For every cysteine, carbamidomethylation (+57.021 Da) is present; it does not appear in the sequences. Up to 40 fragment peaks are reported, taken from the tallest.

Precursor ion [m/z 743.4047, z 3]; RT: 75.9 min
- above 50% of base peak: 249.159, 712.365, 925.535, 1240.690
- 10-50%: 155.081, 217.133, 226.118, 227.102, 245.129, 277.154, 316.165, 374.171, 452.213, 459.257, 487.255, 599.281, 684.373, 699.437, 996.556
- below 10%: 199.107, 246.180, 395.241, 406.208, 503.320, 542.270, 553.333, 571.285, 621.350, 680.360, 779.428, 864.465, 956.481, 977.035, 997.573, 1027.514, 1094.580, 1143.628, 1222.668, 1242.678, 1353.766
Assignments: [(246.180, "y2"), (503.320, "y4"), (699.437, "y6"), (925.535, "y8"), (996.556, "y9"), (1143.628, "y10"), (1240.690, "y11"), (1353.766, "y12"), (277.154, "b2"), (1222.668, "y11-H2O"), (249.159, "a2"), (155.081, "internal PG"), (199.107, "internal PE-CO"), (217.133, "internal PF-CO"), (226.118, "internal PGA"), (227.102, "internal PE"), (245.129, "internal PF"), (316.165, "internal PFA"), (374.171, "internal PEF"), (452.213, "internal PGAPE"), (487.255, "internal PEFI"), (553.333, "internal PVKEV"), (599.281, "internal PGAPEF"), (680.360, "internal PEPVKE")]
Best match: YLPGAPEFIPFAPEPVKEVK
ID confidence: 90%
Runners-up: none close
Modifications: none
Precursor mass error: -0.3 ppm
Backbone bonds with an ion: 9 of 19
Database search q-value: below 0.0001
Organism: Sordaria macrospora
Observed mass: 2227.192 Da
Order taken from the database: Y1-L2, P3-F8, P13-E14, P15-V16, K17-E18, V19-K20

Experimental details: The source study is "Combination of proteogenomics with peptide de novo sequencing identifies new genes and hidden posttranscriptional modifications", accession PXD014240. The analysed material came from Sordaria macrospora. Sample details: strain: R19027 (wild type); genotype: wild type; genome: PRJNA391581; material: mycelium; time: 7 days; medium: BMM liquid medium; method: trypsin digestion, pH 8. Peptides were generated by digestion with trypsin.